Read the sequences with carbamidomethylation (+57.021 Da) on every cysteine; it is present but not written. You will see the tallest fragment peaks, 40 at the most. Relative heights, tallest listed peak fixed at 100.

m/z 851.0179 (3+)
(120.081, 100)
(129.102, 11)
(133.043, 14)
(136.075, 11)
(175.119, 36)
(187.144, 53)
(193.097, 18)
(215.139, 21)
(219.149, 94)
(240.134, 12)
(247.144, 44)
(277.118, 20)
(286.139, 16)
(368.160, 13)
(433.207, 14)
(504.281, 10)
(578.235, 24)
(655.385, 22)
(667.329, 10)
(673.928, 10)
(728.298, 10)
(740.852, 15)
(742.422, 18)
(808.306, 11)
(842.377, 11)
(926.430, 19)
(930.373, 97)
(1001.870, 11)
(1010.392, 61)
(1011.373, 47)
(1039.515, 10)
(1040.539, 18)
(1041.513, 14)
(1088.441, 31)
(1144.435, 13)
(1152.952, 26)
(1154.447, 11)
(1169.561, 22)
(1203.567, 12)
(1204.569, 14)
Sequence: FVEGVCPFCGYEEARGDQCDR
Est. probability: 0.90
Also possible: nothing close
Modifications: only the fixed ones
Mass error: -1.7 ppm
From protein: Methionine--tRNA ligase, cytoplasmic (Mars1, Q68FL6)
Position in protein: 402-422
Taxon: Mus musculus
Neutral mass: 2550.032 Da
Residues the ladder does not order: F1-V2, P7-F8, G10-D17, Q18-D20
Annotation: 120.081: imm(F) | 930.373: y15^2 | 219.149: a2 | 1010.392: y16^2 | 247.144: b2 | 175.119: y1 | 1088.441: y18^2 | 1152.952: y19^2 | 578.235: y4 | 286.139: internal VEG | 133.043: imm(C(cam)) | 433.207: b4 | 1144.435: y19-NH3^2 | 136.075: imm(Y) | 1001.870: y16-NH3^2 | 808.306: y13^2 | 728.298: y12^2

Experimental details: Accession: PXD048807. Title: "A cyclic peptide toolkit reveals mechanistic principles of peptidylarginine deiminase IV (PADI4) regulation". Sample origin: Mus musculus. Sample details: strain: E14 mouse embryonic stem cells; material: cell lysate; genotype: stable expression of human PADI4; extract: cyclic peptide pull-down. Protease used: trypsin. Instrument = Q Exactive; fragmentation = HCD.